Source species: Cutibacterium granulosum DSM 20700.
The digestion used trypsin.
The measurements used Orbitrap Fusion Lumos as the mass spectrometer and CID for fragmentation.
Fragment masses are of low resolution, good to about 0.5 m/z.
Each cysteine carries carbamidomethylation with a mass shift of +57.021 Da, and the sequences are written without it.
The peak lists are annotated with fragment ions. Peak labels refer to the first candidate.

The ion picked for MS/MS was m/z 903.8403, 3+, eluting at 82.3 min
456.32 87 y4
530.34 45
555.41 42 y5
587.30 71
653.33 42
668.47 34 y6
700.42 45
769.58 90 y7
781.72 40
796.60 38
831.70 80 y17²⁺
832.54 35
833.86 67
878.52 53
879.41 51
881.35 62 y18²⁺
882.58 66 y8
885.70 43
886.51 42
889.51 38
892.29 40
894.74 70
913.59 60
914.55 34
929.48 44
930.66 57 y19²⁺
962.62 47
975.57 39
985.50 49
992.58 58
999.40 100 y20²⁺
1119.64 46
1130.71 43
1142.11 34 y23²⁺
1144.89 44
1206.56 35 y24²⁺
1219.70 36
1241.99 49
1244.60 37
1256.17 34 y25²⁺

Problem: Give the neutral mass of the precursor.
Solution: Taking the proton mass 1.00728 off the m/z and then multiplying by 3 gives 2708.499 Da.

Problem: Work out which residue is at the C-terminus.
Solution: Arginine [R].

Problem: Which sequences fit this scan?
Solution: QAVEADVHVVGVSSLAAGHLTLVPALR [confident]

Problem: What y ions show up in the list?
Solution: y4, y5, y6, y7, y8, y17, y18, y19, y20, y23, y24 and y25.

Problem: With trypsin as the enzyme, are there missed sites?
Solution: No.

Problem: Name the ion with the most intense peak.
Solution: m/z 999.40, ion y20²⁺, the last 20 residues (HVVGVSSLAAGHLTLVPALR), charge 2+.